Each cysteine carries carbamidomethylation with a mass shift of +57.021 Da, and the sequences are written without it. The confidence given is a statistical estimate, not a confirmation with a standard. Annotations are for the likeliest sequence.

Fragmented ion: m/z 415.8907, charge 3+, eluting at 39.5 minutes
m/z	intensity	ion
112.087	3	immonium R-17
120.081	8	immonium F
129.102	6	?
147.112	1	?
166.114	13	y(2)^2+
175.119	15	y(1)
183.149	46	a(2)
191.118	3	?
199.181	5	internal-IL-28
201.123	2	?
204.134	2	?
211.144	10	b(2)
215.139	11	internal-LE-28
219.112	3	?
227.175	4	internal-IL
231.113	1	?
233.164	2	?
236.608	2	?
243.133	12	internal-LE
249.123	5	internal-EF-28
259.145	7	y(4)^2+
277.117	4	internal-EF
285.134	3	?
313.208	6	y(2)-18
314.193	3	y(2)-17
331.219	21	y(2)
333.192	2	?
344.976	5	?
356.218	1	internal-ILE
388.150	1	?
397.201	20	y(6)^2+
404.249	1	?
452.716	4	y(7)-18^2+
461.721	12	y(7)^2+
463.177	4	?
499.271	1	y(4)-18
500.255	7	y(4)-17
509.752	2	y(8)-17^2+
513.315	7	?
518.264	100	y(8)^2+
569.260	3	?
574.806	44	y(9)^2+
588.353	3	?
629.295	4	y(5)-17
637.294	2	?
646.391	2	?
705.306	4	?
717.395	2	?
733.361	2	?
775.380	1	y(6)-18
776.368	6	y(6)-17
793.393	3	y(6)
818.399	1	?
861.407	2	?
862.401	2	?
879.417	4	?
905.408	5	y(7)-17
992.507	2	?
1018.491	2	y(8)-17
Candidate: PILEFEADRR (prob. 99%)
Mods: none | Elemental formula: C55H88N16O17 | Precursor neutral mass: 1244.650 Da

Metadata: organism=Homo sapiens. The fragmentation method was HCD.